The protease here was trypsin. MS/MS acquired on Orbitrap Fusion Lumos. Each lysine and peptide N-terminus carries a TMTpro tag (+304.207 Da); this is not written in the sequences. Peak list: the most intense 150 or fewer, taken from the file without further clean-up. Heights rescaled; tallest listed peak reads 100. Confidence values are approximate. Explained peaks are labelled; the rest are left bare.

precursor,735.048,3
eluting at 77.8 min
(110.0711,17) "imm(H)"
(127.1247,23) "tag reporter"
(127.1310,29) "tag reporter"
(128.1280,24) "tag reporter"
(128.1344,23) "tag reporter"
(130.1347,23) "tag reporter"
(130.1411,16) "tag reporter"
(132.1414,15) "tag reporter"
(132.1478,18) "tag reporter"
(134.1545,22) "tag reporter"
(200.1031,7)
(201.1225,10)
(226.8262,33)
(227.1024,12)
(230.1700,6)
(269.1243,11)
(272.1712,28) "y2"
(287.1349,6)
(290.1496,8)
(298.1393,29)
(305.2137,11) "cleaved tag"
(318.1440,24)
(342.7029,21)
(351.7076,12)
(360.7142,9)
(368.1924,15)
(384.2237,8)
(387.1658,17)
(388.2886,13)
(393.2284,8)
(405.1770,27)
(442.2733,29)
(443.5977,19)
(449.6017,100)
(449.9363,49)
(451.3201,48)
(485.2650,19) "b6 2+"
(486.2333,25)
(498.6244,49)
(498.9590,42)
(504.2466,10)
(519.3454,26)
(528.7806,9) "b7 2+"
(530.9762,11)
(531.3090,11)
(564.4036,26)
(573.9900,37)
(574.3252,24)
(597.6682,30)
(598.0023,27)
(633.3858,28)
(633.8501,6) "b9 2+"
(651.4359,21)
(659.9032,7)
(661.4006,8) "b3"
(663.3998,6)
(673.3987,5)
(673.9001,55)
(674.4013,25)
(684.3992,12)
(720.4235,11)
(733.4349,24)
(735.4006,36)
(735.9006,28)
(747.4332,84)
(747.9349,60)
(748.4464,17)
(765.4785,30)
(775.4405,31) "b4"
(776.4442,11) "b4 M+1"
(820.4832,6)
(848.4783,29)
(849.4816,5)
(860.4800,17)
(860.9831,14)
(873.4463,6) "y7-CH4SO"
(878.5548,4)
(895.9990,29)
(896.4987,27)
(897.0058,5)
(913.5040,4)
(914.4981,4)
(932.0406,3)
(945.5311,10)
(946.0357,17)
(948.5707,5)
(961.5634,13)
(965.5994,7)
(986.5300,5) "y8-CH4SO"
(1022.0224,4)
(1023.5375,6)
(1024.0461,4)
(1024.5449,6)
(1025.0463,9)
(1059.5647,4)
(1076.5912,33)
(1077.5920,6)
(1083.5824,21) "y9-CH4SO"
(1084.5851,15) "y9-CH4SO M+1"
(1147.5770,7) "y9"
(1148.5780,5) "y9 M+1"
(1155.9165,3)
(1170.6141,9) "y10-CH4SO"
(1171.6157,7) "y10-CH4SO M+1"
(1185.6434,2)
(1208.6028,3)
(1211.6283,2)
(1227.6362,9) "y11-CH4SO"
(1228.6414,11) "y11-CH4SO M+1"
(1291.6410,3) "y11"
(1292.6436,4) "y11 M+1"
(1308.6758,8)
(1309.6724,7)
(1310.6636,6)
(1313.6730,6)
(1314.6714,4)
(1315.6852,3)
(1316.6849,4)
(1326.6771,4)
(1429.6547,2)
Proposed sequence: GIWNHGSPLFM(+15.99)EIEPR 90%
Chemical formula: C94[13C]7H152N24[15N]2O27S
Calculated mass: 2202.1216 Da
Explained intensity: 21%
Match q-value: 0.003
Order not fixed by the main ion series: G1-W3, P8-L9, F10-E14, P15-R16
Looks chimeric with: TINSQLDYSLNSLK (3+, m/z 735.42): y1 = 451.32 | b2 = 519.35 | y2 = 564.40 | b3 = 633.39 | y3 = 651.44 | b4 = 720.42 | y4 = 765.48 | b5 = 848.48 | b6 = 961.56 | y6 = 965.60 | b7 = 1076.59 | b9 = 1326.68